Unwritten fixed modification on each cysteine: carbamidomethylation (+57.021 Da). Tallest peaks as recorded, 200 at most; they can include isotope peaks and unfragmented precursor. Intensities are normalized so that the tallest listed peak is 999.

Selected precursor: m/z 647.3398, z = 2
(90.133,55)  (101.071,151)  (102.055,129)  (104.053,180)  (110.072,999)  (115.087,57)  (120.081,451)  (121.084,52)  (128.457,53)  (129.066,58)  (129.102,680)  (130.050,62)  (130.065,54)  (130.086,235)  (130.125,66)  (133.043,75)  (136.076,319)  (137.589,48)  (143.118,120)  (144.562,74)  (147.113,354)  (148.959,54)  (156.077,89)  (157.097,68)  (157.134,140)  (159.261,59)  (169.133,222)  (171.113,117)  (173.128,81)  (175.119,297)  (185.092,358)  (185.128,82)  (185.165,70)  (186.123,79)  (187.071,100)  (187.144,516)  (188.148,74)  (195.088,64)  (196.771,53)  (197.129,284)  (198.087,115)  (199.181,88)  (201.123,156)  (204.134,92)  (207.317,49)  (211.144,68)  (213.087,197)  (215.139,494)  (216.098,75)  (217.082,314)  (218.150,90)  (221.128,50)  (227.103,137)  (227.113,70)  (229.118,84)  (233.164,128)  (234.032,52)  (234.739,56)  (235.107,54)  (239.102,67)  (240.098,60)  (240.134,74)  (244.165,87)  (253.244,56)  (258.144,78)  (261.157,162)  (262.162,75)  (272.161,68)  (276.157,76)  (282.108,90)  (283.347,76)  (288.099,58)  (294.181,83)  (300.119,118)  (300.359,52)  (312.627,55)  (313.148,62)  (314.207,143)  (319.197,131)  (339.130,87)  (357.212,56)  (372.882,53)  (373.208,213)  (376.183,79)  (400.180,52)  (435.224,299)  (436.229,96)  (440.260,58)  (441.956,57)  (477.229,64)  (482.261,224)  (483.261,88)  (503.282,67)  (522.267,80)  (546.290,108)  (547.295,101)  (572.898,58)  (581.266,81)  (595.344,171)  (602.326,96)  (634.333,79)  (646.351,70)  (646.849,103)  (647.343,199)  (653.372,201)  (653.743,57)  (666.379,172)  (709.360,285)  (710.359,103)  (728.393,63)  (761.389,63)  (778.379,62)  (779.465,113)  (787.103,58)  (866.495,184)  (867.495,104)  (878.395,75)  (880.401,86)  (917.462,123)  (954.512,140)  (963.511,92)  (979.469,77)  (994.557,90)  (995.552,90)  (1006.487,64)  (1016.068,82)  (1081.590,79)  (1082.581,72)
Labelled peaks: 147.113 y(1) +K, 218.150 y(2) +A, 319.197 y(3) +T, 482.261 y(4) +Y, 595.344 y(5) +L, 666.379 y(6) +A, 779.465 y(7) +I, 866.495 y(8) +S, 994.557 y(10) +GA, 1081.590 y(11) +S, 213.087 b(2) +DP, 300.119 b(3) +S, 129.102 y(1)-H2O, 130.086 y(1)-NH3, 201.123 y(2)-NH3, 282.108 b(3)-H2O, 339.130 b(4)-H2O, 185.092 a(2), 198.087 internal SGA-H2O, 216.098 internal SGA, 272.161 internal ASI, 313.148 internal PSGA, 400.180 internal PSGAS, 136.076 imm Y, 483.261 y(4) M+1, 867.495 y(8) M+1, 995.552 y(10) M+1
Potential peptides: {"DPSGASIALYTAK": 0.99}
Formula: C57H92N14O20
Monoisotopic mass: 1292.6612 Da
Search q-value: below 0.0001
Source protein: Tyrosine-protein phosphatase non-receptor type 9 (ptpn9a, A0A8C4IFK7)
Location: 96-108

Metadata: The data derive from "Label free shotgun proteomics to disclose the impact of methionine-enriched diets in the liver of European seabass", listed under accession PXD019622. Taxon: Dicentrarchus labrax. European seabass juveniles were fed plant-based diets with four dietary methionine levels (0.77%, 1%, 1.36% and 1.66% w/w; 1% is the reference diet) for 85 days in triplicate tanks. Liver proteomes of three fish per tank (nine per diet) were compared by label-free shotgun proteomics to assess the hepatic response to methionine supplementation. The sample: material: liver; time: 85 days of feeding. Enzyme: trypsin. Instrument | Q Exactive.